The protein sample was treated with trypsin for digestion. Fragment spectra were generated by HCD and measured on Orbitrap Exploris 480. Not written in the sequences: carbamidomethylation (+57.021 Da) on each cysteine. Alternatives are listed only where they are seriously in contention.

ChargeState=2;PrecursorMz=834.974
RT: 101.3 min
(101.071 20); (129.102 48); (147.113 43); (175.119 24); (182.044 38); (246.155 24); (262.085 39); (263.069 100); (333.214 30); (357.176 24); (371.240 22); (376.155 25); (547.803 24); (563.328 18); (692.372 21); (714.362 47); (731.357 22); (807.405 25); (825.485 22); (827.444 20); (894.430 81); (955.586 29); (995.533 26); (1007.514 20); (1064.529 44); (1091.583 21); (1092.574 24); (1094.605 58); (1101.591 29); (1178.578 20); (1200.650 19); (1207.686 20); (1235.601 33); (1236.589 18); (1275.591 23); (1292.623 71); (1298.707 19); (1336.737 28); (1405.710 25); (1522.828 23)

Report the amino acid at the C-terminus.
Residue: lysine (K).

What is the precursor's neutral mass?
The neutral mass is 1667.933 Da, from (m/z − 1.00728) × 2.

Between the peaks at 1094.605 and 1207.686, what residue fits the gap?
The interval measures 113.081 and matches leucine or isoleucine (L/I), residue mass 113.084.

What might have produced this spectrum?
TIRPMDLPAVIESVK
How sure: 99%
Other candidates: nothing close

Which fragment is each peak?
[(129.102, "y1-H2O"), (147.113, "y1"), (333.214, "y3"), (371.240, "b3"), (547.803, "b10++"), (714.362, "b6"), (827.444, "b7"), (955.586, "y9"), (995.533, "b9"), (1094.605, "b10"), (1207.686, "b11"), (1298.707, "y12"), (1336.737, "b12"), (1522.828, "b14")]

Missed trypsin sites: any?
The peptide contains none.

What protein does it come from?
Pyruvate dehydrogenase E1 component subunit beta (pdhB, Q1MH33, Rhizobium johnstonii), residues 375 to 389; it is shared, with other genes numbering 2.

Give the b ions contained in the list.
b3, b6, b7, b9, b10, b11, b12 and b14.